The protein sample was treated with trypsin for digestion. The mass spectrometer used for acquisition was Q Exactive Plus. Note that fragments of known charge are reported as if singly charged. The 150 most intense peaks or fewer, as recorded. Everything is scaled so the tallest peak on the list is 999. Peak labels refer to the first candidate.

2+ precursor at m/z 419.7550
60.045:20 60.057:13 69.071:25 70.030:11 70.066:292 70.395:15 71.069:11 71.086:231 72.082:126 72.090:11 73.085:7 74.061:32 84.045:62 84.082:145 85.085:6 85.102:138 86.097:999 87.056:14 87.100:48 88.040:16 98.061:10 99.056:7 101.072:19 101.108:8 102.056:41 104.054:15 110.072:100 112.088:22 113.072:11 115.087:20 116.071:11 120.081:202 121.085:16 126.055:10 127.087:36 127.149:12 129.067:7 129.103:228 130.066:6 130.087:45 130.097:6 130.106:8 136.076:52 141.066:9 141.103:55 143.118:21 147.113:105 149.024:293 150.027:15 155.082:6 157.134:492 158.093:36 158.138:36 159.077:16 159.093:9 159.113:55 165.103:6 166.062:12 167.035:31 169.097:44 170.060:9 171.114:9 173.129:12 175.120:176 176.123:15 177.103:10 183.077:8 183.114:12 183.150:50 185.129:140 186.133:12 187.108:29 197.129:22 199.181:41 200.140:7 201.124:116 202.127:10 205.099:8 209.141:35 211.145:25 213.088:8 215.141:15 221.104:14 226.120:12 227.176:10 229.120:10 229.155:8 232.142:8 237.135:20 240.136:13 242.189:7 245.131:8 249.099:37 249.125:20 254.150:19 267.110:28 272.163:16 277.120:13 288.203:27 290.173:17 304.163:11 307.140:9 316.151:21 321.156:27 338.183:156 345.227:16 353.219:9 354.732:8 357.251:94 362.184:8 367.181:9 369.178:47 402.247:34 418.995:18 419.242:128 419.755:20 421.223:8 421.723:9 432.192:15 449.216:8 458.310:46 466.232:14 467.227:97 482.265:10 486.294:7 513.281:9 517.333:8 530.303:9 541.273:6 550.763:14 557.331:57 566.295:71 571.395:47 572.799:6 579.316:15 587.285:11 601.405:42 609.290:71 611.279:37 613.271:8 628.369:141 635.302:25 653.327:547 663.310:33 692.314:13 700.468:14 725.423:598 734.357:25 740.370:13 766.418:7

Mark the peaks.
147.113 = y1 +K, 357.251 = y3 +PL, 486.294 = y4 +E, 557.331 = y5 +A, 628.369 = y6 +A, 725.423 = y7 +P, 211.145 = b2 +LP, 353.219 = b4 +AA, 482.265 = b5 +E, 579.316 = b6 +P, 129.103 = y1-H2O, 130.087 = y1-NH3, 242.189 = y2-H2O, 183.150 = a2, 419.755 = precursor 2+, 240.136 = internal-PAA, 369.178 = internal-PAAE, 466.232 = internal-PAAEP, 70.066 = imm P, 84.045 = imm E-H2O, 84.082 = imm K-NH3, 86.097 = imm L/I, 101.108 = imm K, 102.056 = imm E, 71.069 = imm P isotope, 85.085 = imm K-NH3 isotope, 87.100 = imm L/I isotope

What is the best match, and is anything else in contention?
- LPAAEPLK, probability 0.99

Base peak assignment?
It is imm L/I at m/z 86.097: the immonium ion of leucine or isoleucine.

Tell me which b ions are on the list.
b2, b4, b5 and b6.